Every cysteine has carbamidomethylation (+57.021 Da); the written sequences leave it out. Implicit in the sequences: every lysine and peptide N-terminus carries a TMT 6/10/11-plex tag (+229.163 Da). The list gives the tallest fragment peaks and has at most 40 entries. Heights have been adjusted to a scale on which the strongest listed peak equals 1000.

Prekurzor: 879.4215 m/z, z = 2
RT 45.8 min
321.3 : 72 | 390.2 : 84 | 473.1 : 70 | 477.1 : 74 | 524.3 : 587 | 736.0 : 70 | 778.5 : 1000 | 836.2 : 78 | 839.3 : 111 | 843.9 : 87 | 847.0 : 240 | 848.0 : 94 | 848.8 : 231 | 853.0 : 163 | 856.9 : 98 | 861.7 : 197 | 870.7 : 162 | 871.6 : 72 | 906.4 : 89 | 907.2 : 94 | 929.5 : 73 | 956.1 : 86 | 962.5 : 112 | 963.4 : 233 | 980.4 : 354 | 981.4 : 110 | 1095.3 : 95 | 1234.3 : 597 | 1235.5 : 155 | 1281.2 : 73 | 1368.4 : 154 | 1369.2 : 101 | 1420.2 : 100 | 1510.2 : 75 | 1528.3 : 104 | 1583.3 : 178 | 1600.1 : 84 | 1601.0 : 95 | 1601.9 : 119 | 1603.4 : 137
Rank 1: CSSVDQVNDSVYR - 0.99
Mods: only the fixed ones
Elemental formula: C69[13C]4H117N20[15N]O27S
Matched intensity: 48%
Cleavages seen: 6 of 12
Fragment annotation:
321.3 : 72 [unknown] | 390.2 : 84 [b1] | 473.1 : 70 [unknown] | 477.1 : 74 [b2] | 524.3 : 587 [y4] | 736.0 : 70 [y6-NH3] | 778.5 : 1000 [b5] | 836.2 : 78 [unknown] | 839.3 : 111 [unknown] | 843.9 : 87 [unknown] | 847.0 : 240 [unknown] | 848.0 : 94 [unknown] | 848.8 : 231 [unknown] | 853.0 : 163 [unknown] | 856.9 : 98 [unknown] | 861.7 : 197 [unknown] | 870.7 : 162 [unknown] | 871.6 : 72 [unknown] | 906.4 : 89 [b6] | 907.2 : 94 [unknown] | 929.5 : 73 [unknown] | 956.1 : 86 [unknown] | 962.5 : 112 [unknown] | 963.4 : 233 [unknown] | 980.4 : 354 [y8] | 981.4 : 110 [y8+i] | 1095.3 : 95 [y9] | 1234.3 : 597 [b9] | 1235.5 : 155 [unknown] | 1281.2 : 73 [unknown] | 1368.4 : 154 [y12] | 1369.2 : 101 [unknown] | 1420.2 : 100 [unknown] | 1510.2 : 75 [unknown] | 1528.3 : 104 [unknown] | 1583.3 : 178 [unknown] | 1600.1 : 84 [unknown] | 1601.0 : 95 [unknown] | 1601.9 : 119 [unknown] | 1603.4 : 137 [unknown]

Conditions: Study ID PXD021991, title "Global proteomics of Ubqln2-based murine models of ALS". The study covers Homo sapiens and Mus musculus. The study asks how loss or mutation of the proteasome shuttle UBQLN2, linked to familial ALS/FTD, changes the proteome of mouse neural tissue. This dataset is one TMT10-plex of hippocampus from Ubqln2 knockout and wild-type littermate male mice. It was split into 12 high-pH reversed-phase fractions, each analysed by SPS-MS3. Conditions of this sample: material: hippocampus; tmt channels: Ubqln2 knockout and wild type littermates mixed; method: TMT10-plex SPS-MS3, Orbitrap Fusion; fraction: 7. Enzyme used for proteolysis: trypsin. The method of fragmentation was CID. Fragments were measured at unit resolution, so match them within 0.5 m/z.